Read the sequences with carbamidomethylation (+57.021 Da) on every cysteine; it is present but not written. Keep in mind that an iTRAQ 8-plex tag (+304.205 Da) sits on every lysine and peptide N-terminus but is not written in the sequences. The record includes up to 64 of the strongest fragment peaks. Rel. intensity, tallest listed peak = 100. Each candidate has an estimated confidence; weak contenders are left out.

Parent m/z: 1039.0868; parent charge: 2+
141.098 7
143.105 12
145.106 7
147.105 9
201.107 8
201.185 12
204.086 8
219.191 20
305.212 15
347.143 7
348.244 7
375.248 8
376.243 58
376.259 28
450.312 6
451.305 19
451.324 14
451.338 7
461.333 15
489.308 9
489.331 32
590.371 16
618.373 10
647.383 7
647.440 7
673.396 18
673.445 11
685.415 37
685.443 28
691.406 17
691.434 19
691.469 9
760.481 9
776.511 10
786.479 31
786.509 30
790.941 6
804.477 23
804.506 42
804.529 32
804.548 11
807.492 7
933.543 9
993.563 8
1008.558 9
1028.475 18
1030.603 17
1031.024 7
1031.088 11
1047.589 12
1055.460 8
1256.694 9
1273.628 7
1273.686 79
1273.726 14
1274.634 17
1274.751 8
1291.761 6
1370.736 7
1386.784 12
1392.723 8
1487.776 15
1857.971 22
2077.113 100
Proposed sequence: AITTIPENFTPHK
Probability correct: 0.99
Other contenders: none found
Mods: only the fixed ones; Calculated mass: 2076.1829 Da; Precursor mass error: -11.5 ppm; Bonds covered: 10 of 12; From protein: 2-oxoglutarate dehydrogenase, mitochondrial (Ahy_A04g017206, A0A445DAD3); Location: 614-626; Species: Arachis hypogaea; Precursor neutral mass: 2076.159 Da
Fragment ions: y1 at 451.324 | y3 at 685.443 | y4 at 786.479 | y5 at 933.543 | y6 at 1047.589 | y8 at 1273.686 | y9 at 1386.784 | b1 at 376.243 | b2 at 489.331 | b3 at 590.371 | b4 at 691.434 | b5 at 804.506 | b7 at 1030.603 | b5-H2O at 786.509 | b9-H2O at 1273.726 | a2 at 461.333 | tag ion at 305.212

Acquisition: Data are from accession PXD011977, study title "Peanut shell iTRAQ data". Derived from Arachis hypogaea. Sample details: run type: fraction series; material: shell; extract: high-pH reversed-phase peptide fraction; itraq channels: mixed treatment conditions. Proteolytic enzyme: trypsin. Spectrometer: TripleTOF 5600.